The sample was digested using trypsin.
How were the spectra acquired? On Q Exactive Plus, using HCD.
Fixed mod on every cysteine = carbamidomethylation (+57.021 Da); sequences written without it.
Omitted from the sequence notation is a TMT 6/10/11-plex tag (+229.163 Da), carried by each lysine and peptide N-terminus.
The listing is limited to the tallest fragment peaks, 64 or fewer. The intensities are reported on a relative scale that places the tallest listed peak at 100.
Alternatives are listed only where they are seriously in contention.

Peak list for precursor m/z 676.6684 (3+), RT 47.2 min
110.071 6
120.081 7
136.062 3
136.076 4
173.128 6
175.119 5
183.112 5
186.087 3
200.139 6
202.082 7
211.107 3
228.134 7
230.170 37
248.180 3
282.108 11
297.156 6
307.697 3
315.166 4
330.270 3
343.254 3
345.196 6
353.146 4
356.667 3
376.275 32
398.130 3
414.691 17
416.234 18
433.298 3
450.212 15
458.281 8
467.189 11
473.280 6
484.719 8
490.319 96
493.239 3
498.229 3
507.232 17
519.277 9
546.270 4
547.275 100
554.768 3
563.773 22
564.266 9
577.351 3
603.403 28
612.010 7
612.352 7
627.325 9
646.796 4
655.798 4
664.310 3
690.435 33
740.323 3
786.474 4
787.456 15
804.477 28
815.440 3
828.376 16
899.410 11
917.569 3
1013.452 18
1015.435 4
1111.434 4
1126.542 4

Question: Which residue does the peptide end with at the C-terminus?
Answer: Lysine, symbol K.

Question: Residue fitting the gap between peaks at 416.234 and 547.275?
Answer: The match is methionine (M): gap 131.041, residue mass 131.040.

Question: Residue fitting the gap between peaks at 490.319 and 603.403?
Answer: The peaks are 113.084 apart, matching leucine or isoleucine (L/I) with residue mass 113.084.

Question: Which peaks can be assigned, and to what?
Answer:
| m/z | ion |
|---|---|
| 376.275 | y1 |
| 490.319 | y2 |
| 603.403 | y3 |
| 690.435 | y4 |
| 804.477 | y5 |
| 917.569 | y6 |
| 345.196 | b1 |
| 416.234 | b2 |
| 547.275 | b3 |
| 1111.434 | b8 |
| 786.474 | y5-H2O |
| 787.456 | y5-NH3 |
| 828.376 | b6-H3PO4 |
| 899.410 | b7-H3PO4 |
| 1013.452 | b8-H3PO4 |
| 1126.542 | b9-H3PO4 |
| 519.277 | a3 |
| 186.087 | int AN |
| 200.139 | int NL-CO |
| 202.082 | int NS |
| 228.134 | int NL |
| 297.156 | int LNS-H2O |
| 315.166 | int LNS |
| 230.170 | whole tag |

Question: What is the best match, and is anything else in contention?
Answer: DAMPS[Phospho]DANLNSINK
Estimated confidence: 99%
Also possible: none close

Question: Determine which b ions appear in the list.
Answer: b1, b2, b3 and b8.

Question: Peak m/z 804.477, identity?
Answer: That's y5 at m/z 804.477, in other words the last 5 residues (NSINK), charge 1+.

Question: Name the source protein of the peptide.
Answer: Protein phosphatase 3 catalytic subunit alpha (Ppp3ca, P63328), residues 488 to 501.